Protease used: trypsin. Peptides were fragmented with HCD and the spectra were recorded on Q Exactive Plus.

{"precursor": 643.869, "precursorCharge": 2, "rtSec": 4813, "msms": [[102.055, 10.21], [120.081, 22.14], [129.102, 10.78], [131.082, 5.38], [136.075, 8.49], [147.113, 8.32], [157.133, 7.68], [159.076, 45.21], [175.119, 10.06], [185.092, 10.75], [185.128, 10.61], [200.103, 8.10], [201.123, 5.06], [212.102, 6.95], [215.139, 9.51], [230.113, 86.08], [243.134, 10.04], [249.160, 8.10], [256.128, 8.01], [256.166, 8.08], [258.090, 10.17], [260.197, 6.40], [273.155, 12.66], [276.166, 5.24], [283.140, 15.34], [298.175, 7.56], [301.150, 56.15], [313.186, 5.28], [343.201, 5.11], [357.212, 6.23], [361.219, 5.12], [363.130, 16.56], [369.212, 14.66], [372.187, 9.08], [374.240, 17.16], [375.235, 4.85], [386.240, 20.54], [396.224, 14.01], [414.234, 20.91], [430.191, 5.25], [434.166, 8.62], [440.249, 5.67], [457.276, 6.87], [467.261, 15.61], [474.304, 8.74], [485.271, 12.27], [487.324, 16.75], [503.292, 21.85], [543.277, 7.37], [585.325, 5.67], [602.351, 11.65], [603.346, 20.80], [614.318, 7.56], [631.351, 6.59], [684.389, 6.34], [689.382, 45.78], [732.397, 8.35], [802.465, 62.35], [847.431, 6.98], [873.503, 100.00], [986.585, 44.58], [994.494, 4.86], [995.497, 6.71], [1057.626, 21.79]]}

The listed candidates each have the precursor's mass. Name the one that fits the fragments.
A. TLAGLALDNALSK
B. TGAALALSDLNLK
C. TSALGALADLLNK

B: TGAALALSDLNLK.

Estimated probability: 99%
Peak labels: 129.102 [y1-H2O+], 131.082 [a2+], 147.113 [y1+], 157.133 [internal-AL-CO], 159.076 [b2+], 185.128 [internal-AL], 200.103 [internal-GAA], 201.123 [internal-LS], 212.102 [b3-H2O+], 230.113 [b3+], 256.166 [internal-AAL], 260.197 [y2+], 273.155 [a4+], 283.140 [b4-H2O+], 301.150 [b4+], 313.186 [internal-GAAL], 357.212 [y3-NH3+], 374.240 [y3+], 386.240 [a5+], 396.224 [b5-H2O+], 414.234 [b5+], 430.191 [internal-SDLN], 457.276 [a6+], 467.261 [b6-H2O+], 485.271 [b6+], 487.324 [y4+], 585.325 [y5-NH3+], 602.351 [y5+], 689.382 [y6+], 802.465 [y7+], 873.503 [y8+], 986.585 [y9+], 1057.626 [y10+]